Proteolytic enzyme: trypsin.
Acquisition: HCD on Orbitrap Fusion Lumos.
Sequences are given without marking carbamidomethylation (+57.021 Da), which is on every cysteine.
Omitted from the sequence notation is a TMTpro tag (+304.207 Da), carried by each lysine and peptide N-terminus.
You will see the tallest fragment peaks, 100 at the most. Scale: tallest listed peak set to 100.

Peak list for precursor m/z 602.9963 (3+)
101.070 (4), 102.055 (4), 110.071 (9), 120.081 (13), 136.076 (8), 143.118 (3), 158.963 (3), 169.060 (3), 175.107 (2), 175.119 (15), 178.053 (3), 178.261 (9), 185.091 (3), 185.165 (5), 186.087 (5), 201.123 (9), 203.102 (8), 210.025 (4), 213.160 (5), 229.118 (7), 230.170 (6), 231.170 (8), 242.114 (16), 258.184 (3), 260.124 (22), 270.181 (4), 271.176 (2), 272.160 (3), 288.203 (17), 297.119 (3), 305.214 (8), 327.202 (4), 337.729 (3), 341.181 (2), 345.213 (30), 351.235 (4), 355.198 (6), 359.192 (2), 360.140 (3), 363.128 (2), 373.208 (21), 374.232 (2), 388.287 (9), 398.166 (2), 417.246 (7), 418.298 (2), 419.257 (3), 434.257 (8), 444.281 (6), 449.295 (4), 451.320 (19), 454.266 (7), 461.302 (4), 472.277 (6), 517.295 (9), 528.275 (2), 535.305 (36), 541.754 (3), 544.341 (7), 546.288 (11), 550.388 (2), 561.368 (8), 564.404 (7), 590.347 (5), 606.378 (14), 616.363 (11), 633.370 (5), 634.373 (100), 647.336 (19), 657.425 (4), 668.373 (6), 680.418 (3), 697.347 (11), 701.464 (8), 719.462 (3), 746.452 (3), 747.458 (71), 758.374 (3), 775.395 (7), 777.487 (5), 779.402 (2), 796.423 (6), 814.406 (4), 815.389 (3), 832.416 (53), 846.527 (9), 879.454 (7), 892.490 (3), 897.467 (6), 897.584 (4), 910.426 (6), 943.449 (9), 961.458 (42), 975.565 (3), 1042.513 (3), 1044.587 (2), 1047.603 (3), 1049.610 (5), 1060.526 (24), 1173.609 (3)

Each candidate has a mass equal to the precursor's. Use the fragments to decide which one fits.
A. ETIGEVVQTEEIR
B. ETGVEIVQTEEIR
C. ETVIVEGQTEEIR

Candidate C.

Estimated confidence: 99%
Ion assignments: 101.070 -> imm. Q | 102.055 -> imm. E | 175.119 -> y(1) | 185.165 -> int VI-CO | 186.087 -> int GQ | 201.123 -> int TV | 213.160 -> int VI | 229.118 -> int VE | 271.176 -> y(2)-NH3 | 288.203 -> y(2) | 305.214 -> tag ion | 360.140 -> int TEE | 417.246 -> y(3) | 434.257 -> b(1) | 517.295 -> b(2)-H2O | 528.275 -> y(4)-H2O | 535.305 -> b(2) | 546.288 -> y(4) | 606.378 -> a(3) | 616.363 -> b(3)-H2O | 634.373 -> b(3) | 647.336 -> y(5) | 719.462 -> a(4) | 747.458 -> b(4) | 758.374 -> y(6)-NH3 | 775.395 -> y(6) | 814.406 -> y(7)-H2O | 815.389 -> y(7)-NH3 | 832.416 -> y(7) | 846.527 -> b(5) | 943.449 -> y(8)-H2O | 961.458 -> y(8) | 975.565 -> b(6) | 1042.513 -> y(9)-H2O | 1060.526 -> y(9) | 1173.609 -> y(10)